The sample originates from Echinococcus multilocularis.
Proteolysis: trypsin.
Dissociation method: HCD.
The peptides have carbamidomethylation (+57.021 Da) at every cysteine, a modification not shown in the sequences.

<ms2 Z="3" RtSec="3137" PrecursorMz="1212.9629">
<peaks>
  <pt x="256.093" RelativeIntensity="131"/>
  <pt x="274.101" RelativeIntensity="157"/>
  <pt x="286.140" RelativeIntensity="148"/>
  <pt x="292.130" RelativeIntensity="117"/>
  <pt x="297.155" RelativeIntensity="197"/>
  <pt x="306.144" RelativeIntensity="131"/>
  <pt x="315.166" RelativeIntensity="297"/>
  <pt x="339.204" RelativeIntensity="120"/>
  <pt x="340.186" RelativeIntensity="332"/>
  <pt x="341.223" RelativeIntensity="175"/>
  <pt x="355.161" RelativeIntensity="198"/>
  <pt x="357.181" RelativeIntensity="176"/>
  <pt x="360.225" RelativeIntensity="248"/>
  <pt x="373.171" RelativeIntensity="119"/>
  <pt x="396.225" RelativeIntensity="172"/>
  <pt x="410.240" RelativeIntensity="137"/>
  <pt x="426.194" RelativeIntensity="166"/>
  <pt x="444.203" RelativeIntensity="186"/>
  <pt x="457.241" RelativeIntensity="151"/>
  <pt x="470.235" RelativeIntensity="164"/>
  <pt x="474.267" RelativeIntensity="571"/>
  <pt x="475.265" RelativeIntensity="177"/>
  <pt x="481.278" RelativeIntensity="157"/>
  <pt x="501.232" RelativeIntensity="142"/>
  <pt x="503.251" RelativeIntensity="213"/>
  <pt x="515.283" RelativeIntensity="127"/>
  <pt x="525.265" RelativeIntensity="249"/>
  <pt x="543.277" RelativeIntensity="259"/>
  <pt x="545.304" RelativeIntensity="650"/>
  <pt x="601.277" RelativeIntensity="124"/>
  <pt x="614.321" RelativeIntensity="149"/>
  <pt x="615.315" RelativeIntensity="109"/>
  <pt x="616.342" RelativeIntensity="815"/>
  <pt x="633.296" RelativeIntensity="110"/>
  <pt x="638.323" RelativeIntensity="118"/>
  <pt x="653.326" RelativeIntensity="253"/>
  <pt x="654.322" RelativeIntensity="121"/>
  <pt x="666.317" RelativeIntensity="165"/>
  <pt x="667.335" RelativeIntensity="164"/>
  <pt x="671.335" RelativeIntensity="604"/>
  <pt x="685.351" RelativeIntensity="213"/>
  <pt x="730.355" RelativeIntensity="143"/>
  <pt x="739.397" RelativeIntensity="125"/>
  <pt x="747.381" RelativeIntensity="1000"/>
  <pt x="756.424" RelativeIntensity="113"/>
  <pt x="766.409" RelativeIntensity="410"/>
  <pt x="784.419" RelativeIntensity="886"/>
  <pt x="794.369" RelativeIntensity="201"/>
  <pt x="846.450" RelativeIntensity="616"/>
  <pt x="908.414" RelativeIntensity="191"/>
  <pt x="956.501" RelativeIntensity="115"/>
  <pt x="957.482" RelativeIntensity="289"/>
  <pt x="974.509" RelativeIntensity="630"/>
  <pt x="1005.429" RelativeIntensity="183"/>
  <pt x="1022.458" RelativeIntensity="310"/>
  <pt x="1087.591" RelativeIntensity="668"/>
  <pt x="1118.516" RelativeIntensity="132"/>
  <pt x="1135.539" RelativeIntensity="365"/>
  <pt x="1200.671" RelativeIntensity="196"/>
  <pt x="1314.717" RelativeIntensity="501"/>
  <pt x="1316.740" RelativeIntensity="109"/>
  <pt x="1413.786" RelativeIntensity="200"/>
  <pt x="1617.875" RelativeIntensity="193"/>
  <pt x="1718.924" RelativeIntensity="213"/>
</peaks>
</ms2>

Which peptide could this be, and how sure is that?
AVGESVQIPLEYYQNNITGFVNLLQVMAANNVK
Certainty: 0.99
Lower-ranked matches: -

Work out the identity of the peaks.
256.093 -> GES-H2O internal | 274.101 -> GES internal | 286.140 -> VGE internal | 292.130 -> YQ internal | 297.155 -> SVQ-H2O internal | 306.144 -> TGF internal | 315.166 -> SVQ internal | 339.204 -> QIP internal | 340.186 -> PLE internal | 357.181 -> b4 | 360.225 -> y3 | 373.171 -> VGES internal | 426.194 -> b5-H2O | 457.241 -> y4-NH3 | 470.235 -> QNNI internal | 474.267 -> y4 | 503.251 -> PLEY internal | 515.283 -> a6 | 525.265 -> b6-H2O | 543.277 -> b6 | 545.304 -> y5 | 616.342 -> y6 | 653.326 -> b7-H2O | 666.317 -> PLEYY internal | 671.335 -> b7 | 730.355 -> y7-NH3 | 747.381 -> y7 | 756.424 -> a8 | 766.409 -> b8-H2O | 784.419 -> b8 | 794.369 -> PLEYYQ internal | 846.450 -> y8 | 957.482 -> y9-NH3 | 974.509 -> y9 | 1087.591 -> y10 | 1200.671 -> y11 | 1314.717 -> y12 | 1413.786 -> y13 | 1617.875 -> y15 | 1718.924 -> y16

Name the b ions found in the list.
b4, b6, b7 and b8.